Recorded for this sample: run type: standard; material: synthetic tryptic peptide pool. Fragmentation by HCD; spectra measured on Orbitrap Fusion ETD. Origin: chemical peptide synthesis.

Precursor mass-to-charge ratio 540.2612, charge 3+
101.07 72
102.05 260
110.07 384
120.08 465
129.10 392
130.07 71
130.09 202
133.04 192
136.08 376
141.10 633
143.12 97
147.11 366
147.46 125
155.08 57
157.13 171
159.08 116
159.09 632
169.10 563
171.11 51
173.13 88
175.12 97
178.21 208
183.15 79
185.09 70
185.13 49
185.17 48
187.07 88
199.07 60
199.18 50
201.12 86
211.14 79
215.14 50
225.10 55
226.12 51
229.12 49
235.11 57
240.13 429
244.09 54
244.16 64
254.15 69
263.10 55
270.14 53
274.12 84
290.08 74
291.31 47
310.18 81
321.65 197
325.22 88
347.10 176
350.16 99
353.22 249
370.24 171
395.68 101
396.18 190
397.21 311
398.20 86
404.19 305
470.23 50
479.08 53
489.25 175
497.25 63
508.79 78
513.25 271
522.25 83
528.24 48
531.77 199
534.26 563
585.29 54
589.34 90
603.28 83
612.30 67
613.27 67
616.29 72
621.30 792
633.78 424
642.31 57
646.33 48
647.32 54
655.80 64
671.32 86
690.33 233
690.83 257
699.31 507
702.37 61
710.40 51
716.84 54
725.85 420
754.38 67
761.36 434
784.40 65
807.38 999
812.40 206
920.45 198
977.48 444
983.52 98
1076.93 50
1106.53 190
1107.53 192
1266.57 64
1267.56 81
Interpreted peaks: 147.11 y1 +K, 310.18 y2 +Y, 397.21 y3 +S, 534.26 y4 +H, 621.30 y5 +S, 807.38 y6 +W, 404.19 y6^2, 920.45 y7 +L, 977.48 y8 +G, 489.25 y8^2, 1106.53 y9 +E, 1266.57 y10 +C[+57.0215], 633.78 y10^2, 690.33 y11^2 +L, 725.85 y12^2 +A, 761.36 y13^2 +A, 169.10 b2 +PA, 240.13 b3 +A, 353.22 b4 +L, 513.25 b5 +C[+57.0215], 699.31 b7 +EG, 812.40 b8 +L, 129.10 y1-H2O, 130.09 y1-NH3, 603.28 y5-H2O, 395.68 y6-NH3^2, 716.84 y12-H2O^2, 141.10 a2, 325.22 a4, 671.32 a7, 784.40 a8, 143.12 internal-GL-CO, 157.13 internal-AL-CO, 159.08 internal-EG-CO, 171.11 internal-GL, 185.13 internal-AL, 187.07 internal-EG, 225.10 internal-SH, 274.12 internal-LC[+57.0215], 290.08 internal-C[+57.0215]E, 347.10 internal-C[+57.0215]EG, 102.05 imm(E), 110.07 imm(H), 133.04 imm(C(cam)), 136.08 imm(Y), 159.09 imm(W), 398.20 y3 iso1, 690.83 y11^2 iso1, 1107.53 y9 iso1, 1267.56 y10 iso1
Peptide call: PAALC[+57.0215]EGLWSHSYK
Est. probability: 99%
Modified residues: carbamidomethylation on C5; Calculated mass: 1617.7610 Da; Mass error: +0.5 ppm; Matched intensity: 75%; Backbone bonds with an ion: 13 of 13